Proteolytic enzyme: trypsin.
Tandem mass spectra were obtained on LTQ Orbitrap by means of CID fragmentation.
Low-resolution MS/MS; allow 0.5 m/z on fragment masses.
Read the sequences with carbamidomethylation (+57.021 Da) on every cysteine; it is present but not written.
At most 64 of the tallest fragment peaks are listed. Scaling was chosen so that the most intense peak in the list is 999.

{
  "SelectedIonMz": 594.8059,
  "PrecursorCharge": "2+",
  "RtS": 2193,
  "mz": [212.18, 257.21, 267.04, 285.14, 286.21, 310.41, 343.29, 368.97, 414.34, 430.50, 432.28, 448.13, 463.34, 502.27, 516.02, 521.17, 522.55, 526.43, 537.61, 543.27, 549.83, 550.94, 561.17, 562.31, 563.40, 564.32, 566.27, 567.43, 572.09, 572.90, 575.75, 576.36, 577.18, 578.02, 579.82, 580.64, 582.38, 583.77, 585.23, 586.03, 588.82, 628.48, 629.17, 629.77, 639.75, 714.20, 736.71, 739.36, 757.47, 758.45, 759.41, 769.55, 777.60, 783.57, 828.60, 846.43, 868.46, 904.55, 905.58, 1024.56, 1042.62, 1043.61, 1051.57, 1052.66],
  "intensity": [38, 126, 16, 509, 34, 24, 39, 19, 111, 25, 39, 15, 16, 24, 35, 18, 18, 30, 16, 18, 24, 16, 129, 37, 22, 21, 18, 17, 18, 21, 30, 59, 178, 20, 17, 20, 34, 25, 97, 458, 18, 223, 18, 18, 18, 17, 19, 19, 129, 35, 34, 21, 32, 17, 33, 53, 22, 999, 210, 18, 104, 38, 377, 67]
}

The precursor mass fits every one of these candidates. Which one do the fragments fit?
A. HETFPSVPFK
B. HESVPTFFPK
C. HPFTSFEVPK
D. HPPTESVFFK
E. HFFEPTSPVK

HFFEPTSPVK, labeled E.

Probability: 0.99
Ions assigned: 257.21 (a2), 285.14 (b2), 343.29 (y3), 414.34 (b3-H2O), 432.28 (b3), 526.43 (y9^2), 561.17 (b4), 562.31 (b4 M+1), 586.03 (precursor-H2O^2), 628.48 (y6), 757.47 (y7), 758.45 (y7 M+1), 759.41 (b6), 846.43 (b7), 904.55 (y8), 905.58 (y8 M+1), 1042.62 (b9), 1043.61 (b9 M+1), 1051.57 (y9), 1052.66 (y9 M+1)